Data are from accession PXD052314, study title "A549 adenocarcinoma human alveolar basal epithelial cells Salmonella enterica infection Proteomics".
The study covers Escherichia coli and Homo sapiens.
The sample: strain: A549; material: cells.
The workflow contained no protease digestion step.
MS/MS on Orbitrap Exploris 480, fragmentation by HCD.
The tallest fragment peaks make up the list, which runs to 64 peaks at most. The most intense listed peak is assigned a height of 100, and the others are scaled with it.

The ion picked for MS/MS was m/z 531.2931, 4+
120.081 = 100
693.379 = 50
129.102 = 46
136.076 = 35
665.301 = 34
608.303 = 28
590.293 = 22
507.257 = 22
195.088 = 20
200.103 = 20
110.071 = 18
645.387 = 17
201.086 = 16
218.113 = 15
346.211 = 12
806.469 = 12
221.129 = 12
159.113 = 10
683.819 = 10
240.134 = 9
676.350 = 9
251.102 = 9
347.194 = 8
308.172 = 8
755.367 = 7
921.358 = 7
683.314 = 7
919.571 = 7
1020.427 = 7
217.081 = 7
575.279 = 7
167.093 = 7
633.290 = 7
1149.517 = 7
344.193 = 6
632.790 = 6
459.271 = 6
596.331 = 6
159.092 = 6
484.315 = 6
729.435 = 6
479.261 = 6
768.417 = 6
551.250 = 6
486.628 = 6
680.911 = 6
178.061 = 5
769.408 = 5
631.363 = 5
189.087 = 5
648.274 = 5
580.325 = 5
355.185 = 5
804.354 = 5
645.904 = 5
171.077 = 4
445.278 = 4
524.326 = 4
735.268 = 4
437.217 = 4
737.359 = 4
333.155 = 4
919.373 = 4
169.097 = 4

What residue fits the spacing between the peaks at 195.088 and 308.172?
The step is 113.084; leucine or isoleucine (L/I) has residue mass 113.084 and matches it.

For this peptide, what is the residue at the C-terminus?
Asparagine (N).

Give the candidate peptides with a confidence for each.
GHLENNPALEKLLPHIRGN, secure, 99%

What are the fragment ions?
imm H (110.07), a2 (167.09), b2 (195.09), b3 (308.17), b6^2 (333.16), y6^2 (347.19), b4 (437.22), y4 (459.27), int(LEKL) (484.32), y13^3 (486.63), y9^2 (524.33), b5 (551.25), y10-NH3^2 (580.33), y5 (596.33), y11^2 (645.39), b6-NH3 (648.27), b6 (665.30), y6-NH3 (676.35), y12^2 (680.91), y6 (693.38), y13^2 (729.44), y7 (806.47)

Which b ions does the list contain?
b2, b3, b4, b5 and b6.

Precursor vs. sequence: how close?
Using the theoretical m/z of 531.2934, one obtains an error of -0.5 ppm.

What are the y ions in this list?
y4, y5, y6, y7, y9, y11, y12 and y13.